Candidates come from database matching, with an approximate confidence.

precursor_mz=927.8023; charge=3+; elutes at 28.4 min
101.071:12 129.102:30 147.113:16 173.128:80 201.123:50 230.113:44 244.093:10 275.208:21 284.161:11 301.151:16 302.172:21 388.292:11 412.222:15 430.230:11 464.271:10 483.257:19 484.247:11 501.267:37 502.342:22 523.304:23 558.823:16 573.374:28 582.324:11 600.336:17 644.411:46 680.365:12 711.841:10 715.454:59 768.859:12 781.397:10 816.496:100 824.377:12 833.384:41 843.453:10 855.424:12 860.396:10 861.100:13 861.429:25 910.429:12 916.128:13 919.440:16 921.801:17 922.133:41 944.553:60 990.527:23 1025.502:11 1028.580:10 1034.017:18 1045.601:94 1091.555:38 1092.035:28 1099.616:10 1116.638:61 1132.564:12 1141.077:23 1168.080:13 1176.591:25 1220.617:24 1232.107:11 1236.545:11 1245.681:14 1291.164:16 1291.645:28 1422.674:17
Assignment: SLTQAVDKFTESDNEATQTAAANLKK, 99%
Modifications: none | Molecular formula: C117H193N33O45 | Calculated mass: 2780.3828 Da | Error: +0.8 ppm | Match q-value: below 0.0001 | Protein's organism: Akkermansia muciniphila | Measured neutral mass: 2780.385 Da | Stretches of unproven order: S1-L2, T10-E11, S12-D13, T19-A20, A22-N23
Fragment annotation: 101.071 = Q immonium, 129.102 = y1-H2O, 147.113 = y1, 173.128 = a2, 201.123 = b2, 230.113 = int(TQ), 244.093 = int(NE), 275.208 = y2, 284.161 = b3-H2O, 301.151 = int(TQA), 302.172 = b3, 388.292 = y3, 412.222 = b4-H2O, 430.230 = b4, 464.271 = y9-NH3²⁺, 483.257 = b5-H2O, 501.267 = b5, 523.304 = y10²⁺, 558.823 = y11²⁺, 573.374 = y5, 582.324 = b6-H2O, 600.336 = b6, 644.411 = y6, 680.365 = y13²⁺, 711.841 = b13²⁺, 768.859 = b14²⁺, 781.397 = y15²⁺, 816.496 = y8, 824.377 = b15-H2O²⁺, 833.384 = b15²⁺, 843.453 = b8, 860.396 = b16-NH3²⁺, 861.100 = y24³⁺, 861.429 = y24³⁺+i, 910.429 = b17-H2O²⁺, 921.801 = prec-H2O³⁺, 922.133 = prec-NH3³⁺, 944.553 = y9, 990.527 = b9, 1025.502 = y19-NH3²⁺, 1028.580 = y10-NH3, 1034.017 = y19²⁺, 1045.601 = y10, 1099.616 = y11-NH3, 1116.638 = y11, 1132.564 = y21-NH3²⁺, 1141.077 = y21²⁺, 1168.080 = y22-NH3²⁺, 1176.591 = y22²⁺, 1220.617 = b11, 1232.107 = y23-NH3²⁺, 1245.681 = y12, 1422.674 = b13

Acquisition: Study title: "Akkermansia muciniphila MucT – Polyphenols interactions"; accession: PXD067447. Taxonomy: Akkermansia muciniphila ATCC BAA-835. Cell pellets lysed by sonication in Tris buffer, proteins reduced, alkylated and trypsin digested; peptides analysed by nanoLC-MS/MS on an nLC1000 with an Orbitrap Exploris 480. Sample details: strain: MucT (ATCC BAA-835); material: cells; medium: basal medium; treatment: vehicle control; time: 12 h. Proteins were proteolysed with trypsin. These are HCD spectra acquired on Orbitrap Exploris 480.